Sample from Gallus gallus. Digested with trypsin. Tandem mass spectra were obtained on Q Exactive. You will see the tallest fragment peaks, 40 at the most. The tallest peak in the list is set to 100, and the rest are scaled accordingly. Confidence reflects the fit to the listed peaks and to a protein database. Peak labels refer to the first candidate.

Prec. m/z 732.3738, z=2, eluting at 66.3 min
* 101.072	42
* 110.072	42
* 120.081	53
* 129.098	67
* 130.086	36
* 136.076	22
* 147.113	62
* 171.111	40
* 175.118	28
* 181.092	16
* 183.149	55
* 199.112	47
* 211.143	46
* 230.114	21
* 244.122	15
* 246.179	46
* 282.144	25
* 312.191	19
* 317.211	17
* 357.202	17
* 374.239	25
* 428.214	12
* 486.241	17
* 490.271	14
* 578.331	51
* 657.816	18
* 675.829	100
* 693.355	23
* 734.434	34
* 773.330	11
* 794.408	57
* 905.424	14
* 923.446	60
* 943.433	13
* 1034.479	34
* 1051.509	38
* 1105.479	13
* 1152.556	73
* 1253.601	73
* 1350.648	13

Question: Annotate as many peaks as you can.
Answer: {"101.072": "Q immonium", "120.081": "F immonium", "130.086": "y1-NH3", "147.113": "y1", "183.149": "a2", "211.143": "b2", "230.114": "internal-TQ", "246.179": "y2", "312.191": "b3", "374.239": "y3", "428.214": "internal-PTTQ", "578.331": "y5", "675.829": "y12++", "693.355": "y6", "794.408": "y7", "905.424": "y8-H2O", "923.446": "y8", "943.433": "b9", "1034.479": "y9-NH3", "1051.509": "y9", "1152.556": "y10", "1253.601": "y11", "1350.648": "y12"}

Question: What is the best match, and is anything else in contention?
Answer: LPTTQETDGFQVK (secure, 99%)

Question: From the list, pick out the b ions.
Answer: b2, b3 and b9.

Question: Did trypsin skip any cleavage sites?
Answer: Missed sites: 0.

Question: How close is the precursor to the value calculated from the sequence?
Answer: The calculated m/z comes out at 732.3725, for an error of +1.8 ppm.